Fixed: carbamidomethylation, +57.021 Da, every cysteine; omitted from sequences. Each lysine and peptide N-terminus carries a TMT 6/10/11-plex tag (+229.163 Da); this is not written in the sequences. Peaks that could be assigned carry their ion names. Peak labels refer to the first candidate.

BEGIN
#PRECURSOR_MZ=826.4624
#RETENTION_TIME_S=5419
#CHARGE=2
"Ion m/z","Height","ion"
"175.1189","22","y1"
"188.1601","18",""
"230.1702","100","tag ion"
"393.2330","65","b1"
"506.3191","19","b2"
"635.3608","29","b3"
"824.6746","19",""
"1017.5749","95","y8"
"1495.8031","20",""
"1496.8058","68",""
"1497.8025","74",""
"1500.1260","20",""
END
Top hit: YLEPYLQEVIR (confidence 0.90)
Monoisotopic mass: 1650.9184 Da
Error: -4.9 ppm
Intensity explained: 60%
Source protein: Cytochrome b-c1 complex subunit 7 (uqcrb, Q4VBV1)
Location: 90-100
Residues the ladder does not order: P4-I10

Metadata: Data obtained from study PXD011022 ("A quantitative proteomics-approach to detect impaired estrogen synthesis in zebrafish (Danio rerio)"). Sample origin: Danio rerio. Sample conditions: material: liver; time: 21 days exposure. Digestion of the proteins employed trypsin. MS instrument: Q Exactive.